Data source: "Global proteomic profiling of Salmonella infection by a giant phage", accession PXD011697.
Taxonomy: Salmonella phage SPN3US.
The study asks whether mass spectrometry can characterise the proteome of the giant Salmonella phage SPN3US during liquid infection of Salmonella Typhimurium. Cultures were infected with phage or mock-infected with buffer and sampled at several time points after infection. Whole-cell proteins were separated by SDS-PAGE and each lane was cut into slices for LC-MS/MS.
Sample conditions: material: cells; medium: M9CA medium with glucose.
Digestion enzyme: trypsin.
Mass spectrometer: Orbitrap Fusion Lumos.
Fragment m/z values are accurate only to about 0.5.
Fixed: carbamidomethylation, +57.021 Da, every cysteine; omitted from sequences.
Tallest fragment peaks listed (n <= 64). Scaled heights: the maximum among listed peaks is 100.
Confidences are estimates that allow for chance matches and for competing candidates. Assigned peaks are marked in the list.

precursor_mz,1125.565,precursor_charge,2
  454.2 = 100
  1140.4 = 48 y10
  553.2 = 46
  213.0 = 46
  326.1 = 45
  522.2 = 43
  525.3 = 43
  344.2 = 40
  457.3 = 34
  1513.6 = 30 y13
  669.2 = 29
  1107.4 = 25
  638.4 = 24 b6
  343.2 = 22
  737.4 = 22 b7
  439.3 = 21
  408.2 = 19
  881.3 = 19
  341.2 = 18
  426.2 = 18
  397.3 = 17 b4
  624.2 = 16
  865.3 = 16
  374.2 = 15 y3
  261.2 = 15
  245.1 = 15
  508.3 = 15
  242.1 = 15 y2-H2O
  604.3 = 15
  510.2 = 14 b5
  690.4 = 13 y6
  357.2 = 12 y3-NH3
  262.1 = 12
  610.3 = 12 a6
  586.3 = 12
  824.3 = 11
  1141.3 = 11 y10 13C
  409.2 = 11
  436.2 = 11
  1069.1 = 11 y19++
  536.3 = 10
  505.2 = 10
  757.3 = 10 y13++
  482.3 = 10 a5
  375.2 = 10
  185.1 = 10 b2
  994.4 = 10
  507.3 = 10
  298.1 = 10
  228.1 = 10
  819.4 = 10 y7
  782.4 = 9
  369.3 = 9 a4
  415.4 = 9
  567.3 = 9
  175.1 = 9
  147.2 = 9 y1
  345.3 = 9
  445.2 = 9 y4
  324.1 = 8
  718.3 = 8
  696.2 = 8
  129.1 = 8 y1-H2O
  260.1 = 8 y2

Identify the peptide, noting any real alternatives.
  IAPDLQVPFEPSHENMANLK, 0.99

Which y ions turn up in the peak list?
y1, y2, y3, y4, y6, y7, y10, y13 and y19.

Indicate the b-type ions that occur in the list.
b2, b4, b5, b6 and b7.